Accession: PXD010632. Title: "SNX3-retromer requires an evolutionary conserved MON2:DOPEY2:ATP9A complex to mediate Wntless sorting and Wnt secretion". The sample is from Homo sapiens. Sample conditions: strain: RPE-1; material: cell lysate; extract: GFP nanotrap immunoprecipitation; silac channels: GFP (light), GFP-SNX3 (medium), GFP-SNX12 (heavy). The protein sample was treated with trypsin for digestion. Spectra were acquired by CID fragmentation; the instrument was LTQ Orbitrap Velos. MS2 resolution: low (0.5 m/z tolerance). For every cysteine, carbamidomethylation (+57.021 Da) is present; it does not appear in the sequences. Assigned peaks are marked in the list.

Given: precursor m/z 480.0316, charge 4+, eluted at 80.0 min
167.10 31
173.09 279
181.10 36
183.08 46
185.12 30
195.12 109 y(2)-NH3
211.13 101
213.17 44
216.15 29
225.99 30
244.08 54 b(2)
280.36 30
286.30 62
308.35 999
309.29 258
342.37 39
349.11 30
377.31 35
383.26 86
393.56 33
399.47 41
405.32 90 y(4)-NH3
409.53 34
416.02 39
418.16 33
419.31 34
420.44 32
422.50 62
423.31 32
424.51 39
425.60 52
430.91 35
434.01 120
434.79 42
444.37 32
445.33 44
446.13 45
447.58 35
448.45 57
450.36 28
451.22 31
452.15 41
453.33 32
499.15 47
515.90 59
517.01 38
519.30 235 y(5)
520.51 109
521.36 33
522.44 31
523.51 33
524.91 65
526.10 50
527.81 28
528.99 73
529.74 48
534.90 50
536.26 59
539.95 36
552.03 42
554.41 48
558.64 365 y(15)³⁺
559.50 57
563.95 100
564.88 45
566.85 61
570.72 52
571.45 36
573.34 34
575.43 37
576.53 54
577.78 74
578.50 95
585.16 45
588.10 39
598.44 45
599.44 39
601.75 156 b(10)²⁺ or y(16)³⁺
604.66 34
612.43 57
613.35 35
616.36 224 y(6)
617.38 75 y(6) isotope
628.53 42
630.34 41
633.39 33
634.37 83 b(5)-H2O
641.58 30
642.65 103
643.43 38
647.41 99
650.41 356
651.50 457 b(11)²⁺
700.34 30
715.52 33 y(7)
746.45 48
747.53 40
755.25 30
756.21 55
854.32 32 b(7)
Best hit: NELER(+10.01)DSK(+8.01)IVVPPLPGK(+8.01)
Confidence: firm, 99%
PTMs: a heavy SILAC label on R5, a heavy SILAC label on K8 and a heavy SILAC label on K17
Formula: C66[13C]18H143N15[15N]8O26
Calculated mass: 1916.0941 Da
Mass error: +1.6 ppm
Bonds covered: 5 of 16
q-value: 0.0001
Precursor neutral mass: 1916.097 Da
Order taken from the database: N1-E2, L3-S7, K8-V10, P13-K17